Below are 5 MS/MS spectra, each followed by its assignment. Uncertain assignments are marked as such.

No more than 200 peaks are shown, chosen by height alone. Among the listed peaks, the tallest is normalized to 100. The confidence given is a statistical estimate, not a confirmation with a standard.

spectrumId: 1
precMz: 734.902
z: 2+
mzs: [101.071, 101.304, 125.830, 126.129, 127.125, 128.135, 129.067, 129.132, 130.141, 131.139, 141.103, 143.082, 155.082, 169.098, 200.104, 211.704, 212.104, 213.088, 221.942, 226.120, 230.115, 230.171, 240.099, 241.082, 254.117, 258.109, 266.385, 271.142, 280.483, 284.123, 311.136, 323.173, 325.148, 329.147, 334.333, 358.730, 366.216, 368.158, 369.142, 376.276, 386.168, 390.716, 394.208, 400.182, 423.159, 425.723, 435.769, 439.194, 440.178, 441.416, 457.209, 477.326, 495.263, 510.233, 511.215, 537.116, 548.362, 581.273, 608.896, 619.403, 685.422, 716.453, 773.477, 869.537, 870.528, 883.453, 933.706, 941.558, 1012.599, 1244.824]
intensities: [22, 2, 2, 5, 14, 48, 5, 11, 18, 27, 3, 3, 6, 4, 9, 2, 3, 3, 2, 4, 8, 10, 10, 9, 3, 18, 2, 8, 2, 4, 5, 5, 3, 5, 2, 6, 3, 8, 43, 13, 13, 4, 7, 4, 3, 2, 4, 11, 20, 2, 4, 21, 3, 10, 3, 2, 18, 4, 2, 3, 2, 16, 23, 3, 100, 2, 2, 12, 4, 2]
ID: QEQAAAPGPAATK[+229.1629]
Confidence: 0.99
Lower-ranked matches: none close
Modified residues: a TMT 6/10/11-plex tag on K13; Bonds covered: 11 of 12; Observed mass: 1467.789 Da
Fragment assignments: 870.53: y7, 128.14: reporter ion, 369.14: b3-NH3, 131.14: reporter ion, 773.48: y6, 101.07: a1, 477.33: y2, 440.18: b4-NH3, 258.11: b2, 548.36: y3, 130.14: reporter ion, 716.45: y5, 127.13: reporter ion, 376.28: y1, 386.17: b3, 941.56: y8, 129.13: reporter ion, 439.19: b4-H2O, 510.23: b5-H2O, 230.17: whole tag, 240.10: b2-H2O, 200.10: internal QA, 241.08: b2-NH3, 368.16: b3-H2O, 230.12: a2, 271.14: internal QAA, 394.21: internal PGPAA, 155.08: internal PG, 126.13: reporter ion, 329.15: internal EQA, 323.17: internal APGP, 311.14: internal EQA-H2O, 1012.60: y9, 435.77: y7^2+, 169.10: internal AP, 457.21: b4, 400.18: internal EQAA, 581.27: b6-H2O, 226.12: internal APG, 511.22: b5-NH3, 143.08: internal AA, 619.40: y4, 141.10: internal AP-CO

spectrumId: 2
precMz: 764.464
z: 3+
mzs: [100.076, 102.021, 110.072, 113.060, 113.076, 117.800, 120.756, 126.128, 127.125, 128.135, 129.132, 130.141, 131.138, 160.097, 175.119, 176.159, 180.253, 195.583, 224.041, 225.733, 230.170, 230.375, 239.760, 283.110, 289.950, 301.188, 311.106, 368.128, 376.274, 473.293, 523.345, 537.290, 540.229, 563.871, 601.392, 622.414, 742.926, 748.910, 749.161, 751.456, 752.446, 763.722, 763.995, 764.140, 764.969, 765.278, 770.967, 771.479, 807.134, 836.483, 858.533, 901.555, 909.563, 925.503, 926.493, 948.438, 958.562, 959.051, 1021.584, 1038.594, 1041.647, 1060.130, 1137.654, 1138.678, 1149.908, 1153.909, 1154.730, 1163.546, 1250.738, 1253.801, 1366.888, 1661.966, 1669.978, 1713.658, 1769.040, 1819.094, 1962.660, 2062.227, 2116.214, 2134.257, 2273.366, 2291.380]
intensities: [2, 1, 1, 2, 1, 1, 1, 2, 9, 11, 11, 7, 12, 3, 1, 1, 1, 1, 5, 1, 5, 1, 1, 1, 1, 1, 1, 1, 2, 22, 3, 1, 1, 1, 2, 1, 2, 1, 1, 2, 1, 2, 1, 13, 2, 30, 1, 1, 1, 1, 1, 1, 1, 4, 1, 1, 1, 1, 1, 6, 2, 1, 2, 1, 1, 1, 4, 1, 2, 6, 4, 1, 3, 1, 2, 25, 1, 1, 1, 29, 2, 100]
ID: K[+229.1629]DPNK[+229.1629]LVLC[+71.0371]EVFK[+229.1629]
Confidence: 0.75
Lower-ranked matches: [+229.1629]-KDPNK[+229.1629]LVLC[+71.0371]EVFK[+229.1629], 0.25
Observed mass: 2290.370 Da
Fragment assignments, taking the likeliest candidate: 2291.38: precursor, 1819.09: y11, 473.29: b2, 131.14: reporter ion, 128.14: reporter ion, 129.13: reporter ion, 127.13: reporter ion, 130.14: reporter ion, 1253.80: b7, 1038.59: y6, 230.17: whole tag, 925.50: y5, 1154.73: b6, 1366.89: b8, 523.35: y2, 1669.98: b10, 1769.04: b11, 376.27: y1, 1041.65: b5, 126.13: reporter ion, 1137.65: y7, 1250.74: y8, 751.46: y4, 622.41: y3, 770.97: b9^2+, 958.56: b12^2+, 959.05: y12-NH3^2+

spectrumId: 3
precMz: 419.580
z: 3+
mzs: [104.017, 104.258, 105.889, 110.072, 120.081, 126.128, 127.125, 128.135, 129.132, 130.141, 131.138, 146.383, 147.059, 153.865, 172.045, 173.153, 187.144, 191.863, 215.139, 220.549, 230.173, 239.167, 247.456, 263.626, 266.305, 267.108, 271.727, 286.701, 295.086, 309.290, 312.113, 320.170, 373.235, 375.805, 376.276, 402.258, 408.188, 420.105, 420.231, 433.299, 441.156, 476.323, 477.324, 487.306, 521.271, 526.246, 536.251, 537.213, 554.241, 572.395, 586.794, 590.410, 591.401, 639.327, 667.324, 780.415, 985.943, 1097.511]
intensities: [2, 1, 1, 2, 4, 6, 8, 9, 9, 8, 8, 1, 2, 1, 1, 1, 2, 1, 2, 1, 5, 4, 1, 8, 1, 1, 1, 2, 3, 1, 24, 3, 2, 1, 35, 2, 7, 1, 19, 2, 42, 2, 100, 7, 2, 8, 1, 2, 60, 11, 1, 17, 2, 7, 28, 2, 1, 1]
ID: C[+71.0371]HELIITK[+229.1629]
Confidence: 0.99
Lower-ranked matches: none close
Modified residues: propionamide on C1 and a TMT 6/10/11-plex tag on K8; Bonds covered: 6 of 7; Observed mass: 1255.718 Da
Fragment assignments: 477.32: y2, 554.24: b4, 441.16: b3, 376.28: y1, 667.32: b5, 312.11: b2, 590.41: y3, 572.40: y3-H2O, 128.14: reporter ion, 129.13: reporter ion, 127.13: reporter ion, 131.14: reporter ion, 526.25: a4, 130.14: reporter ion, 639.33: a5, 126.13: reporter ion, 230.17: whole tag, 239.17: y2^2+, 286.70: y3-H2O^2+, 110.07: imm. H, 147.06: a1, 215.14: internal IT, 780.42: b6, 187.14: internal IT-CO, 267.11: internal HE

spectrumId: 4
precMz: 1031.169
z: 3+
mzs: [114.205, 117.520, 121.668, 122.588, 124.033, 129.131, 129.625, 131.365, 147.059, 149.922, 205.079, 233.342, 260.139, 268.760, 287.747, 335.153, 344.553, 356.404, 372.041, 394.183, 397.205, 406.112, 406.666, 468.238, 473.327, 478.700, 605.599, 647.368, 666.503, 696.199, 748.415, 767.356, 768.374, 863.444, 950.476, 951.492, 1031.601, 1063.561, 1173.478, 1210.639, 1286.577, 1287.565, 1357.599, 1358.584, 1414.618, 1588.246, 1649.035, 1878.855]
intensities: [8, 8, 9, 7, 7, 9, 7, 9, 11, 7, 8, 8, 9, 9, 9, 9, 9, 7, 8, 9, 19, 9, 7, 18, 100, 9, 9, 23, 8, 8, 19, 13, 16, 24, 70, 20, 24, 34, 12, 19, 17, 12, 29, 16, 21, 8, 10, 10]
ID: AIHM[+15.9949]ALDC[+71.0371]C[+71.0371]GIAGPLEQFISDTC[+71.0371]PK[+229.1629]
Confidence: 0.98
Lower-ranked matches: none close
Modified residues: oxidation on M4, propionamide on C8, propionamide on C9, propionamide on C23 and a TMT 6/10/11-plex tag on K25; Bonds covered: 11 of 24; Observed mass: 3090.485 Da
Fragment assignments: 473.33: y2, 950.48: y6, 1063.56: y7, 1357.60: b12, 863.44: y5, 647.37: y3, 1414.62: b13, 951.49: y15-NH3^2+, 397.21: internal GPLE, 748.42: y4, 1210.64: y8, 768.37: b7, 1173.48: b10, 129.13: reporter ion

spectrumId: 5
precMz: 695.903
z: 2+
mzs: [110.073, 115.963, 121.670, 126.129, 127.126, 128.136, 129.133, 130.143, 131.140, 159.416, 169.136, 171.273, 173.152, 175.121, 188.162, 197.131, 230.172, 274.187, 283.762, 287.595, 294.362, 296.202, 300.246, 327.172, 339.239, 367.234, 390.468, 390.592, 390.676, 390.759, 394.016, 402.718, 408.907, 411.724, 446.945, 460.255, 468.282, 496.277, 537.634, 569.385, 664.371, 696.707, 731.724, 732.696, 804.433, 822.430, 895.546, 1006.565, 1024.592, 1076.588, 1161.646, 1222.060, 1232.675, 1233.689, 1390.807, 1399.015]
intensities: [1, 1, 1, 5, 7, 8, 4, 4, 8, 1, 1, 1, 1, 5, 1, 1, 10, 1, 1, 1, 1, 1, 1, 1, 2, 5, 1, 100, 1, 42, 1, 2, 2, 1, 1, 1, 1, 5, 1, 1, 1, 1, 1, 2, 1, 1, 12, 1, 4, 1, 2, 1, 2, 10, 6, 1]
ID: [+229.1629]-HQ[+0.9840]PAASPVVVR
Confidence: 0.75
Lower-ranked matches: another sequence or form, 0.25
Observed mass: 1389.791 Da
Fragment assignments: 895.55: y9, 230.17: whole tag, 131.14: reporter ion, 128.14: reporter ion, 127.13: reporter ion, 367.23: b1, 496.28: b2, 126.13: reporter ion, 175.12: y1, 130.14: reporter ion, 129.13: reporter ion, 1024.59: y10, 339.24: a1, 402.72: b6-H2O^2+, 468.28: a2, 804.43: b6-H2O, 569.39: y5, 110.07: imm. H, 411.72: b6^2+, 664.37: b4, 460.26: b7^2+

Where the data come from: In terms of species, the sample is from Mus musculus. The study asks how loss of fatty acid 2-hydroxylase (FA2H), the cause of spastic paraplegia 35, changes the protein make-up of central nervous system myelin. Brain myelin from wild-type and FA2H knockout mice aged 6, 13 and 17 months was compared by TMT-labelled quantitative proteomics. Enzyme used for proteolysis: trypsin. The instrument was LTQ Orbitrap Velos. Multiply charged fragments may be listed at their singly charged m/z, since the data were charge-deconvoluted.